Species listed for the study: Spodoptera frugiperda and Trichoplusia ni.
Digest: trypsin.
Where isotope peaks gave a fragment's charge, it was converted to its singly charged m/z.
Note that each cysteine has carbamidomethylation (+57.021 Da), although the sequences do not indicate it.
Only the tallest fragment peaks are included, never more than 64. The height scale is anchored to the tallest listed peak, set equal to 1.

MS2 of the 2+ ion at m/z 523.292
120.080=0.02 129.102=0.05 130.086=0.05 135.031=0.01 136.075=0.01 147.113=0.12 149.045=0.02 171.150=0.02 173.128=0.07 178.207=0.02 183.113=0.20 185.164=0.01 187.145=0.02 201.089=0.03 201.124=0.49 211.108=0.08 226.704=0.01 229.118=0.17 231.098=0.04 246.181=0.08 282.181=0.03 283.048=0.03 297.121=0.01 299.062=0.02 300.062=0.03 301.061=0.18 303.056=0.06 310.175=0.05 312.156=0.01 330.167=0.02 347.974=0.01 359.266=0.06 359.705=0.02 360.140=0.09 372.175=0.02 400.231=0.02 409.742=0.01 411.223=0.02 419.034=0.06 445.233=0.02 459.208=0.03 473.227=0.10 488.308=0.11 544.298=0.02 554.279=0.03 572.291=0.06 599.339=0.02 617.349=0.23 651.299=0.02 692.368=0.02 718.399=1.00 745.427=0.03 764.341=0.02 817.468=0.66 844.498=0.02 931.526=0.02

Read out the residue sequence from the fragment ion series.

A neutral mass of 1044.569 Da follows from the precursor at m/z 523.292 with charge 2+.

The y ions, taken from the C-terminus, build up from water plus a proton (19.018):
y1 147.113: +128.095 = K
y2 246.181: +99.068 = V
y3 359.266: +113.085 = L/I
y4 488.308: +129.042 = E
y5 617.349: +129.041 = E
y6 718.399: +101.050 = T
y7 817.468: +99.069 = V
Step from the last y ion to MH+: 228.11 = a gap that fits D + L/I, or E + V, or M + P (order open)

Result: [gap 228.11]VTEELVK, incomplete where a mass is shown. I and L are not distinguished.

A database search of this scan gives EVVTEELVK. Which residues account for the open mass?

EV accounts for the 228.11 gap (calc. 228.111).
Calculated mass 1044.570 Da; observed 1044.569 Da.

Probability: 99%
Ions assigned: {"y1": 147.113, "y2": 246.181, "y3": 359.266, "y4": 488.308, "y5": 617.349, "y6": 718.399, "y6++": 359.705, "y7": 817.468, "b2": 229.118, "y1-H2O": 129.102, "y1-NH3": 130.086, "y5-H2O": 599.339, "y7-H2O++": 400.231, "b2-H2O": 211.108, "b3-H2O": 310.175, "b4-H2O": 411.223, "a2": 201.124, "TE internal": 231.098, "VTE-H2O internal": 312.156, "VTE internal": 330.167, "TEE internal": 360.140, "EEL internal": 372.175, "VTEE internal": 459.208, "TEEL internal": 473.227}